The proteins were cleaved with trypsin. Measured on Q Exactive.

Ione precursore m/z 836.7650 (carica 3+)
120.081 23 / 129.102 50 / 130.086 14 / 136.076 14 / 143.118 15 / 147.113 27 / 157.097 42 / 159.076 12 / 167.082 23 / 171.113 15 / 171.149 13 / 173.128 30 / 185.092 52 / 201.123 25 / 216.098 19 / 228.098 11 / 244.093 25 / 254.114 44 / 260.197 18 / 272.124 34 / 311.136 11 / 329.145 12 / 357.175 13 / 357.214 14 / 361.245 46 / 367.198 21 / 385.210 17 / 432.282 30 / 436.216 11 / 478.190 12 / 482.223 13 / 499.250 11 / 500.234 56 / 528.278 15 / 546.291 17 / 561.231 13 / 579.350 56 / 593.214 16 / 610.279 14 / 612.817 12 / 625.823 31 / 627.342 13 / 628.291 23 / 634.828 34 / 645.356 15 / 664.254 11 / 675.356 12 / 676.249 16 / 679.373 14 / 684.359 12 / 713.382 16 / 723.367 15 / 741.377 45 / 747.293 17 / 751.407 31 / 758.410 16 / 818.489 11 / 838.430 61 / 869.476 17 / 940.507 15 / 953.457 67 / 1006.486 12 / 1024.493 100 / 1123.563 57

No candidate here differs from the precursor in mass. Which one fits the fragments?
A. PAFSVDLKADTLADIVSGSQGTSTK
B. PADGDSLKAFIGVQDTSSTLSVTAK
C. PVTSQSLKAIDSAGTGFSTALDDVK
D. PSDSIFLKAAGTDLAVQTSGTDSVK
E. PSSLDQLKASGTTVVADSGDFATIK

Choose E, PSSLDQLKASGTTVVADSGDFATIK.

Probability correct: 0.99
Assigned peaks: y1 = 147.113, y2 = 260.197, y3 = 361.245, y4 = 432.282, y5 = 579.350, y8 = 838.430, y9 = 953.457, y10 = 1024.493, y11 = 1123.563, b2 = 185.092, b3 = 272.124, b4 = 385.210, b5 = 500.234, b6 = 628.291, b7 = 741.377, b8 = 869.476, b9 = 940.507, y1-H2O = 129.102, y1-NH3 = 130.086, y10-H2O = 1006.486, b2-H2O = 167.082, b3-H2O = 254.114, b4-H2O = 367.198, b5-H2O = 482.223, b6-H2O = 610.279, b7-H2O = 723.367, b13-H2O++ = 634.828, b14-H2O++ = 684.359, a2 = 157.097, a4 = 357.214, a7 = 713.382, internal VA-CO = 143.118, internal AS = 159.076, internal VA = 171.113, internal SL-CO = 173.128, internal SL = 201.123, internal ASG = 216.098, internal DQ = 244.093, internal LDQ = 357.175, imm F = 120.081